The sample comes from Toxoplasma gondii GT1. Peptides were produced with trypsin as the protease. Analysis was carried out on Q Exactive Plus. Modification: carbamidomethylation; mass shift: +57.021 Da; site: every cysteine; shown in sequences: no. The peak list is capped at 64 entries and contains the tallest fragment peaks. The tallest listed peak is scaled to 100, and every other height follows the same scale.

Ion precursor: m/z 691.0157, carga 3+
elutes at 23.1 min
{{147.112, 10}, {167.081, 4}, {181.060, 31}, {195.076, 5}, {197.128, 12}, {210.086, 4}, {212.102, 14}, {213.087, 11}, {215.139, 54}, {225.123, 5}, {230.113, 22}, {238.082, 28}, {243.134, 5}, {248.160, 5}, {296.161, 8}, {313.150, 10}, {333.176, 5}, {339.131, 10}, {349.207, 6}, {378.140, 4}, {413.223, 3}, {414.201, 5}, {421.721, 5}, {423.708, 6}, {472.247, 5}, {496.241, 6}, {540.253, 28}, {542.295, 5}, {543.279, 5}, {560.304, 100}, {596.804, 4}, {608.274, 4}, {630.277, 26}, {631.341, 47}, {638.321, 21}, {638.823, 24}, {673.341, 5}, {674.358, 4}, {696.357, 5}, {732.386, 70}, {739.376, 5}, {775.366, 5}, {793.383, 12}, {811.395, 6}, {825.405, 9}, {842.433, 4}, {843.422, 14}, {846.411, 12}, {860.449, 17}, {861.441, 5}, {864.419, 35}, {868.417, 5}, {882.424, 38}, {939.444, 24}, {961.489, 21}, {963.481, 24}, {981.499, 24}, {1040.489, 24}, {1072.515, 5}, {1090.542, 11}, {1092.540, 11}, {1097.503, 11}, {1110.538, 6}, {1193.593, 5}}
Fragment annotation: y1 (147.112), y2 (248.160), y3 (349.207), y5 (560.304), y6 (631.341), y7 (732.386), y8 (860.449), y9 (961.489), y10 (1090.542), b2 (243.134), b5 (472.247), b8 (811.395), b9 (882.424), b10 (981.499), b11 (1110.538), y5-18 (542.295), y5-17 (543.279), y8-18 (842.433), y8-17 (843.422), y8-18^2 (421.721), y10-18 (1072.515), b2-18 (225.123), b3-18 (296.161), b8-18 (793.383), b9-18 (864.419), b10-18 (963.481), b11-18 (1092.540), b12-18 (1193.593), a2 (215.139), PN internal (212.102), TQ internal (230.113), PNT internal (313.150), PNTT internal (414.201)
Candidate sequences:
* EIAASHTTAVETQTAPNTTK [99%]
Modifications: none
Molecular formula: C86H143N25O34
Theoretical neutral mass: 2070.0229 Da
Precursor mass error: +1.1 ppm
Explained intensity: 64%
Bond coverage: 13 of 19
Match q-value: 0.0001
Neutral mass: 2070.025 Da
Residues whose order the peaks leave open: E1-I2, A3-S5, H6-T8, P16-N17